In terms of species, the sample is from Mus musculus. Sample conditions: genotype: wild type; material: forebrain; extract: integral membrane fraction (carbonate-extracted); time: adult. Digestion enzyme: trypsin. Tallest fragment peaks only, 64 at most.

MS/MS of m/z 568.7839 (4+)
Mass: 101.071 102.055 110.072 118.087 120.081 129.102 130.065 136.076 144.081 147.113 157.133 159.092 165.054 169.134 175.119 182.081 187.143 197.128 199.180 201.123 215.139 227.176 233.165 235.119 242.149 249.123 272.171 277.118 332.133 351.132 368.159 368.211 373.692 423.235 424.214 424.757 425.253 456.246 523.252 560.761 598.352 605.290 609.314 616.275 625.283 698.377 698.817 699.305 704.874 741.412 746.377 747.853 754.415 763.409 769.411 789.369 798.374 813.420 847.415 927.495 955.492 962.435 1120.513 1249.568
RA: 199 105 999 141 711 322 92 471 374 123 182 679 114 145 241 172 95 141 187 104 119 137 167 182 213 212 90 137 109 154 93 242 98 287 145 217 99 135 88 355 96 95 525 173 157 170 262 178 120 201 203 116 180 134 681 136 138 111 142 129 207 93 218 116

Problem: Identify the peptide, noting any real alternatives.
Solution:
  HPDKTALIFEGTDTHWTFR, 99%

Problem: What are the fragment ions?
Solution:
102.06: imm(E)
110.07: imm(H)
120.08: imm(F)
159.09: imm(W)
175.12: y1
199.18: internal-LI-CO
227.18: internal-LI
235.12: b2
249.12: internal-TF
277.12: internal-FE
332.13: b3-H2O
373.69: y5^2+
423.24: y3
424.21: y6^2+
523.25: y8-H2O^2+
560.76: y9^2+
609.31: y4
616.28: y10-H2O^2+
625.28: y10^2+
698.82: y11^2+
746.38: y5
763.41: b7
847.42: y6
1120.51: y9
1249.57: y10

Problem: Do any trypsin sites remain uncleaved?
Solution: Missed after K4; count 1.

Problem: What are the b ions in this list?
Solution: b2 and b7.

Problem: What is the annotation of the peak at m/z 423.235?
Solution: The ion observed at m/z 423.235 is y3. It represents the last 3 residues (TFR), charge 1+.